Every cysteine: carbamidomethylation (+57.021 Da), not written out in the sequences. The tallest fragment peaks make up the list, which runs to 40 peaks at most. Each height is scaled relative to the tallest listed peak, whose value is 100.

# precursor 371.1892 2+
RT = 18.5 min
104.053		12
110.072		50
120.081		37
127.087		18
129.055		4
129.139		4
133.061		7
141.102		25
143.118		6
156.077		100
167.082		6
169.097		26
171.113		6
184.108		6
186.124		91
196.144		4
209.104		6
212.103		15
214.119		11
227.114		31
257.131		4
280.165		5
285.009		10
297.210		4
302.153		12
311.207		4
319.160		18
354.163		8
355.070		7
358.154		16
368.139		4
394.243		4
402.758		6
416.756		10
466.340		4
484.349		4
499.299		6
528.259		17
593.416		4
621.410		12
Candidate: NVGIMAH - highly likely, 90%
Theoretical neutral mass: 740.3639 Da
Cleavages seen: 4 of 6
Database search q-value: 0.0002
Peptide ends: one end was not made by the enzyme
Identified fragments: y1 at 156.077; y2 at 227.114; y3 at 358.154; y5 at 528.259; b2 at 214.119; y2-18 at 209.104; a2 at 186.124; internal GI-28 at 143.118; internal GI at 171.113; internal GIM at 302.153; imm. M at 104.053; imm. H at 110.072

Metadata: Digest: trypsin. Acquisition details: instrument Q Exactive HF, fragmentation HCD.